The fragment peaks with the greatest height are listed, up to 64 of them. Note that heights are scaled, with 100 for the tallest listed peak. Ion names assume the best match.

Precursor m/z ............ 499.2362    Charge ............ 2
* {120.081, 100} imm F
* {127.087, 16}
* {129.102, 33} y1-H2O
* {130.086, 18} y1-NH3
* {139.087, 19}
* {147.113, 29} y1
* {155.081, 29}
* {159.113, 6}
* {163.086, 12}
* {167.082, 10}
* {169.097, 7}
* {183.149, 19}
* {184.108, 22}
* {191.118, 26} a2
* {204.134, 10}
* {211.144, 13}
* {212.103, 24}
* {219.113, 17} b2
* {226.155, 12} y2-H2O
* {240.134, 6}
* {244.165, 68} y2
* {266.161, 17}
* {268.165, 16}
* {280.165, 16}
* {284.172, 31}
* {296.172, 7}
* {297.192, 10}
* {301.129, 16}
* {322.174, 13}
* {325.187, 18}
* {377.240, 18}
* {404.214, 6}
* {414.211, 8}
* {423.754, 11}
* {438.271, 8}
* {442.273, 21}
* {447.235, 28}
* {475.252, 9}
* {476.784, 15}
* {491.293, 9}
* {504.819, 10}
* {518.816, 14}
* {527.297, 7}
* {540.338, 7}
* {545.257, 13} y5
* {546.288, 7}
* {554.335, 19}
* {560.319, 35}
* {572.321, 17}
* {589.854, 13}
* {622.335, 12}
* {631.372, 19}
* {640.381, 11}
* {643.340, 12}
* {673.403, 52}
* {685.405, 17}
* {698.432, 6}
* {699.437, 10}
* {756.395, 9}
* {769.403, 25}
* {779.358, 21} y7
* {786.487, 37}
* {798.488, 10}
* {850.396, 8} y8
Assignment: FASFGEDPK
Conf.: 0.99
Also possible: none in contention
PTMs: none; Calculated mass: 996.4553 Da; Cleavages seen: 5 of 8; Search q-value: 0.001; Protein: Cyclin-K (LOC113500279, A0A7E5W9C4); Location: 109-117; Precursor neutral mass: 996.458 Da

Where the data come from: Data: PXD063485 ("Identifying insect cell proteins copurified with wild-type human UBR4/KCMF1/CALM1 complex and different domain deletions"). Origin (species): Trichoplusia ni. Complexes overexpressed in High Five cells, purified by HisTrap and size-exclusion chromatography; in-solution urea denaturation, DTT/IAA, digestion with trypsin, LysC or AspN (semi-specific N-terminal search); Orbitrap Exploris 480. Experimental condition: strain: High Five cells; material: purified recombinant human UBR4/KCMF1/CALM1 complex with copurified insect proteins; extract: HisTrap affinity and size-exclusion purification. For digestion, trypsin was used. The measurements used Orbitrap Exploris 480 as the mass spectrometer and HCD for fragmentation.